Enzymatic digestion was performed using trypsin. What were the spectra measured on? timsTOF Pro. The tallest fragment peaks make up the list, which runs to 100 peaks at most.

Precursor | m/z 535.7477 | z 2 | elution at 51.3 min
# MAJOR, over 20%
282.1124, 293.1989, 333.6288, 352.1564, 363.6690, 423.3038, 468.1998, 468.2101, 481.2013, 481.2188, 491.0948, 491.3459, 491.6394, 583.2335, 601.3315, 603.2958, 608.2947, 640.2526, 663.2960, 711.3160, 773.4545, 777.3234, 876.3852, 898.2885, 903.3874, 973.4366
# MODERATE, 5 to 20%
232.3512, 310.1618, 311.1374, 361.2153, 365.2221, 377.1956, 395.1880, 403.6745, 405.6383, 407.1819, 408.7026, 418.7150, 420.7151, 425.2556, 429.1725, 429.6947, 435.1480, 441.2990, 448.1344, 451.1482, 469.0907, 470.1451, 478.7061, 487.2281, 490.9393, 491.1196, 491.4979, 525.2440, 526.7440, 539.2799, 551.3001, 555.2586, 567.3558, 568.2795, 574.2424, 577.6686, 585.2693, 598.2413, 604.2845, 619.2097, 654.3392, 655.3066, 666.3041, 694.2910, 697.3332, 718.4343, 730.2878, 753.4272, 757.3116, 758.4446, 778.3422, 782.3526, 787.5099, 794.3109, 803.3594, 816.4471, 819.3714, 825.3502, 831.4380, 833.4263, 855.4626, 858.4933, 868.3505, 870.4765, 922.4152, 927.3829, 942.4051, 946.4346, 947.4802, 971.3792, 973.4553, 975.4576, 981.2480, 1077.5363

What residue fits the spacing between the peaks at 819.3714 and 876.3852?
The difference is 57.0138, which corresponds to glycine (G), residue mass 57.0215.

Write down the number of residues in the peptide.
Its length is 10 residues.

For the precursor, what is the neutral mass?
Evaluating 2 × (m/z − 1.00728) gives 1069.481 Da.

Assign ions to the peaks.
377.1956 is y(3); 603.2958 is y(5); 819.3714 is y(7); 876.3852 is y(8); 973.4553 is y(9); 487.2281 is y(9)++; 468.2101 is b(5); 694.2910 is b(7); 429.6947 is y(8)-H2O++; 478.7061 is y(9)-NH3++; 666.3041 is a(7); 526.7440 is p-H2O++

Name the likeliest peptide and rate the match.
PPGTDPETEK [0.98]

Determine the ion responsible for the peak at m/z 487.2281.
m/z 487.2281 is assigned as y(9)++, that is, the last 9 residues (PGTDPETEK), charge 2+.

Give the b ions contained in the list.
b5 and b7.

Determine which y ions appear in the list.
y3, y5, y7, y8 and y9.

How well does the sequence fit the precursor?
Against the calculated m/z of 535.7537, the error is -11.1 ppm.